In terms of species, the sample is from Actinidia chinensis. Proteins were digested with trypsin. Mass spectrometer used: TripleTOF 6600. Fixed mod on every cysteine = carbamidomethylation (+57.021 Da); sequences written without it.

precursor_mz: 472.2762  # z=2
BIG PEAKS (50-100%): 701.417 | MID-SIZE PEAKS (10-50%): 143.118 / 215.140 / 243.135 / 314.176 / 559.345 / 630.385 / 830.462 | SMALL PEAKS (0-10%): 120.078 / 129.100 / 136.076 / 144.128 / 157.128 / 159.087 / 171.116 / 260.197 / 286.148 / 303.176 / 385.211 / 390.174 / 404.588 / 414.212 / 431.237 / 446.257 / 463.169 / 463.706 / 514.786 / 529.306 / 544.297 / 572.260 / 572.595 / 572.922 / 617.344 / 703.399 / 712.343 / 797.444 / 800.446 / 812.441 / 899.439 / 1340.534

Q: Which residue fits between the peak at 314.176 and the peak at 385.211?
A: Subtraction gives 71.035, which matches the residue mass of alanine (A) (71.037).

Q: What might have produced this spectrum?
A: LEAALADLK
ID confidence: 99%

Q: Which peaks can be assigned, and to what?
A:
- 701.417: y7
- 243.135: b2
- 630.385: y6
- 830.462: y8
- 314.176: b3
- 215.140: a2
- 559.345: y5
- 446.257: y4
- 260.197: y2
- 812.441: y8-H2O
- 385.211: b4
- 797.444: b8

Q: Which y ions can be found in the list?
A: y2, y4, y5, y6, y7 and y8.

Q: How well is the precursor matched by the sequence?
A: Calculation gives m/z 472.2766, hence an error of -0.8 ppm.

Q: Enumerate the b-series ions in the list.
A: b2, b3, b4 and b8.

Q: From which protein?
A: Tubulin-specific chaperone A (CEY00_Acc09418, A0A2R6RBG4), residues 69 to 77.